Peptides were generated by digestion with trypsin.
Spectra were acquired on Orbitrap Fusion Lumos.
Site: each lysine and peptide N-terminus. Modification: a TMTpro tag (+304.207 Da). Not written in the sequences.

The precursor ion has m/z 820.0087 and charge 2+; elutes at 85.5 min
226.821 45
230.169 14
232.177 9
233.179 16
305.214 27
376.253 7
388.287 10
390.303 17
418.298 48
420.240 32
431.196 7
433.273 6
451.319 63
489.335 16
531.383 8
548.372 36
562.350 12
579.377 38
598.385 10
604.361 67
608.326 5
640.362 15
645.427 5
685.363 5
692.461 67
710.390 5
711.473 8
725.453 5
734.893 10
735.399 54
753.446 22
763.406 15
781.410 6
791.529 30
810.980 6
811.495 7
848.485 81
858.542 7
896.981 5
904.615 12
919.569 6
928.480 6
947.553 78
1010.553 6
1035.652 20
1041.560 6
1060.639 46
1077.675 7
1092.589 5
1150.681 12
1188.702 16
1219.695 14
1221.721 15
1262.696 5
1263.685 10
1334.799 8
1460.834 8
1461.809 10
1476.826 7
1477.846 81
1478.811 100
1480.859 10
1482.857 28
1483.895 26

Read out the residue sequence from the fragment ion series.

In neutral form, the 2+ precursor at m/z 820.0087 has a mass of 1638.003 Da.

The y series is read from the C-terminus and starts from water plus a proton (19.018):
y1 451.319: +432.301 = K(+304.21)
y2 579.377: +128.058 = Q
y3 692.461: +113.084 = L/I
y4 791.529: +99.068 = V
y5 904.615: +113.086 = L/I
y6 1035.652: +131.037 = M
y7 1150.681: +115.029 = D
y8 1221.721: +71.040 = A
What remains between the final y ion and the whole peptide (MH+)? 417.29 = L/I with the terminal +304.21

b ladder, read from the N-terminal end, beginning with a proton (1.007):
b1 418.298: +417.291 = L/I with the terminal +304.21
b2 489.335: +71.037 = A
b3 604.361: +115.026 = D
b4 735.399: +131.038 = M
b5 848.485: +113.086 = L/I
b6 947.553: +99.068 = V
b7 1060.639: +113.086 = L/I
b8 1188.702: +128.063 = Q
How far from the last b ion to MH+ minus water? 432.30 = K(+304.21)

The match is the peptide LADMLVLQK. Its calculated mass is 1638.004 Da. These steps cannot tell L from I.

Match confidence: 99%
Assigned peaks: 451.319 y1 +K | 579.377 y2 +Q | 692.461 y3 +L | 791.529 y4 +V | 904.615 y5 +L | 1035.652 y6 +M | 1150.681 y7 +D | 1221.721 y8 +A | 418.298 b1 +L | 489.335 b2 +A | 604.361 b3 +D | 735.399 b4 +M | 848.485 b5 +L | 947.553 b6 +V | 1060.639 b7 +L | 1188.702 b8 +Q | 562.350 y2-NH3 | 390.303 a1 | 811.495 p-NH3(2+) | 431.196 int(ADML) | 305.214 cleaved tag